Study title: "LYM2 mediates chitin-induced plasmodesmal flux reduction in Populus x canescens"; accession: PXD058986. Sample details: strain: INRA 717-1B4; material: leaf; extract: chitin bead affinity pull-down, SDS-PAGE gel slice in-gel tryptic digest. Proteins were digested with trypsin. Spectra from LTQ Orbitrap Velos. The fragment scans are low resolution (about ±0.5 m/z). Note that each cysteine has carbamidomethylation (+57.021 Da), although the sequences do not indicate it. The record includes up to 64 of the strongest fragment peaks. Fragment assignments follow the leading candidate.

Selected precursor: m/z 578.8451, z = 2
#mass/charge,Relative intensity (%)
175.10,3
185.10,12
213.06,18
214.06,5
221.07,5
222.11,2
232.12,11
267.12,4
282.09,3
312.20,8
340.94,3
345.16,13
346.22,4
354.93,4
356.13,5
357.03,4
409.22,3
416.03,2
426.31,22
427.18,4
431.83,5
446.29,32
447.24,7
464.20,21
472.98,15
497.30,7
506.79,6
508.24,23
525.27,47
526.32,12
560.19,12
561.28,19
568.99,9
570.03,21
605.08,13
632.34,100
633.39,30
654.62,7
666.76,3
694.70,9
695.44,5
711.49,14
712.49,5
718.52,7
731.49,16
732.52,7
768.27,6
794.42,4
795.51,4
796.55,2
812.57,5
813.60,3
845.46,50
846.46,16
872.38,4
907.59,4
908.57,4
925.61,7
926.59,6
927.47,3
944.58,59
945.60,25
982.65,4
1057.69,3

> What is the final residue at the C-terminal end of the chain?
Arginine, written R.

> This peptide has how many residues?
Its length is 10 residues.

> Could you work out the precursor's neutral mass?
The neutral mass is 1155.676 Da, from (m/z − 1.00728) × 2.

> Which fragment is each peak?
175.10 = y1, 185.10 = a2, 213.06 = b2, 232.12 = y2, 312.20 = b3, 345.16 = y3, 409.22 = b4-NH3, 426.31 = b4, 427.18 = b4+i, 446.29 = y4, 447.24 = y4+i, 472.98 = y8^2, 497.30 = a5, 508.24 = b5-NH3, 525.27 = b5, 526.32 = b5+i, 570.03 = parent-H2O^2, 632.34 = y5, 633.39 = y5+i, 711.49 = b6, 712.49 = b6+i, 731.49 = y6, 732.52 = y6+i, 794.42 = b7-H2O, 812.57 = b7, 845.46 = y7, 846.46 = y7+i, 907.59 = b8-H2O, 908.57 = b8-NH3, 925.61 = b8, 944.58 = y8, 945.60 = y8+i, 982.65 = b9, 1057.69 = y9

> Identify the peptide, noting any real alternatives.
{"VLVNVWTIGR": "secure, 99%"}